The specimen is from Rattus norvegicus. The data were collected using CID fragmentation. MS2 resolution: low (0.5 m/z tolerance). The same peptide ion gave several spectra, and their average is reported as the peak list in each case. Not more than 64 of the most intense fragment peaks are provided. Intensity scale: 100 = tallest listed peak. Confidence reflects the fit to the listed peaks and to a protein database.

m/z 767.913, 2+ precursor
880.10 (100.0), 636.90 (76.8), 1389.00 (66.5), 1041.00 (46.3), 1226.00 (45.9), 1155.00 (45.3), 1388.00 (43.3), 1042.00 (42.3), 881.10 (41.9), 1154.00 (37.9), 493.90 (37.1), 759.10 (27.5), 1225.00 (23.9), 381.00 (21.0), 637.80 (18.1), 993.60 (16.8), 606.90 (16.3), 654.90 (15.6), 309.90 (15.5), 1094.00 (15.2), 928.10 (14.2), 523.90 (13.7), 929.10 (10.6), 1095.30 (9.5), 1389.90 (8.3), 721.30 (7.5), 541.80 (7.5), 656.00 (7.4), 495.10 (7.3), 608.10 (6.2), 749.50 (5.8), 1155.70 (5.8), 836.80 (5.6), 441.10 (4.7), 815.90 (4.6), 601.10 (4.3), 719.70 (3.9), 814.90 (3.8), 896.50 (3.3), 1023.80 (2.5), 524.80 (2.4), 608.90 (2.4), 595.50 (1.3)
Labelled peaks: 309.90 y2 +YK; 381.00 y3 +A; 493.90 y4 +L; 606.90 y5 +L; 880.10 y7 +C[+57.0215]L; 993.60 y8 +I; 441.10 b4; 541.80 b5 +T; 654.90 b6 +I; 814.90 b7 +C[+57.0215]; 928.10 b8 +L; 523.90 b5-H2O; 524.80 b5-H2O M+1; 608.10 y5 M+1; 656.00 b6 M+1; 881.10 y7 M+1; 929.10 b8 M+1
Candidate sequences:
1. Q[-17.0265]SLETIC[+57.0215]LLLAYK, 0.99
PTMs: cyclisation to pyroglutamate on Q1 and carbamidomethylation on C7
Chemical formula: C70H115N15O21S
Share of listed intensity explained: 37%
Bond coverage: 8 of 12